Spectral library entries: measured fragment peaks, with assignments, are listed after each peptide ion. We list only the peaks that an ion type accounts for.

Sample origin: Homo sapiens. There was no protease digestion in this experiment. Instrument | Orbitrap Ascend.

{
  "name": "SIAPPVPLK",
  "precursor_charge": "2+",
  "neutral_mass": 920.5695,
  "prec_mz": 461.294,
  "mzs": [129.102, 147.113, 173.129, 201.124, 272.161, 294.181, 357.250, 553.371, 650.424, 721.462],
  "intensities": [24, 5, 89, 17, 4, 5, 30, 32, 100, 61],
  "label": ["y1-H2O+", "y1+", "a2+", "b2+", "b3+", "PPV internal", "y3+", "y5+", "y6+", "y7+"]
}
Assignment confidence: secure

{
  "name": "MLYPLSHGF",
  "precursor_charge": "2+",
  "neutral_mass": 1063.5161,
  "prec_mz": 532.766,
  "mzs": [136.076, 166.087, 217.137, 223.108, 245.132, 360.168, 408.196, 410.703, 447.198, 639.323, 657.337, 820.398],
  "intensities": [93, 9, 82, 16, 26, 13, 9, 10, 15, 9, 100, 59],
  "label": ["Imm-Y", "y1+", "a2+", "y2+", "b2+", "y3+", "b3+", "y7++", "y4+", "y6-H2O+", "y6+", "y7+"]
}
Assignment confidence: secure

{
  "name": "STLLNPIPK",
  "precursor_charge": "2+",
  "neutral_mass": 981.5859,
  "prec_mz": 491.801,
  "mzs": [129.102, 130.086, 147.113, 161.092, 171.077, 189.088, 226.155, 244.166, 284.161, 325.187, 341.218, 438.272, 454.303, 568.346, 664.408, 681.430, 794.518],
  "intensities": [30, 17, 15, 11, 15, 17, 11, 69, 39, 18, 9, 10, 27, 33, 10, 83, 100],
  "label": ["y1-H2O+", "y1-NH3+", "y1+", "a2+", "b2-H2O+", "b2+", "y2-H2O+", "y2+", "b3-H2O+", "LNP internal", "y6++", "LLNP internal", "y4+", "y5+", "y6-NH3+", "y6+", "y7+"]
}
Assignment confidence: secure